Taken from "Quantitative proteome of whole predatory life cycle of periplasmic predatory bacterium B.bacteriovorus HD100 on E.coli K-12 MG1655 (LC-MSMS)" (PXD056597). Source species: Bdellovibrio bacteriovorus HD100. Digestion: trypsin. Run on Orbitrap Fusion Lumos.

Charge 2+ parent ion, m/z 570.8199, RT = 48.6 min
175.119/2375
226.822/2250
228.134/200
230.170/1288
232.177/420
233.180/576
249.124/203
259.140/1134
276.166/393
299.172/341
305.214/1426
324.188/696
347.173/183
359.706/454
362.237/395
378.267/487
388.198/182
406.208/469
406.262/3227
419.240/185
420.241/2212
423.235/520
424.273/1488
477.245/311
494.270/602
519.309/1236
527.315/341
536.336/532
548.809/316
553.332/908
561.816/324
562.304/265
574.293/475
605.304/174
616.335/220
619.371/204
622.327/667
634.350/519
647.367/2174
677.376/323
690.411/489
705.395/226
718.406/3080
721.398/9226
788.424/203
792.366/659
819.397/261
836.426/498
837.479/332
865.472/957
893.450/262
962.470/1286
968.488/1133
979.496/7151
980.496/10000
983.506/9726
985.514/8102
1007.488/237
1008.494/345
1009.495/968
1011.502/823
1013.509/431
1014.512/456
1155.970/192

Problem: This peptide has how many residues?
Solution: Peptide length = 7 residues.

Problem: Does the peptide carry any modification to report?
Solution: Yes, this peptide carries a TMTpro tag on the N-terminus.

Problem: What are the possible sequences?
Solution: [TMTpro]-DVQAFTR (99%)

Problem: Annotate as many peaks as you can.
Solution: 175.119 -> y1, 276.166 -> y2, 423.235 -> y3, 494.270 -> y4, 622.327 -> y5, 721.398 -> y6, 420.241 -> b1, 519.309 -> b2, 647.367 -> b3, 718.406 -> b4, 865.472 -> b5, 259.140 -> y2-17, 406.208 -> y3-17, 477.245 -> y4-17, 605.304 -> y5-17, 619.371 -> a3, 690.411 -> a4, 837.479 -> a5, 561.816 -> p-18^2, 562.304 -> p-17^2, 299.172 -> internal VQA, 347.173 -> internal QAF, 305.214 -> cleaved tag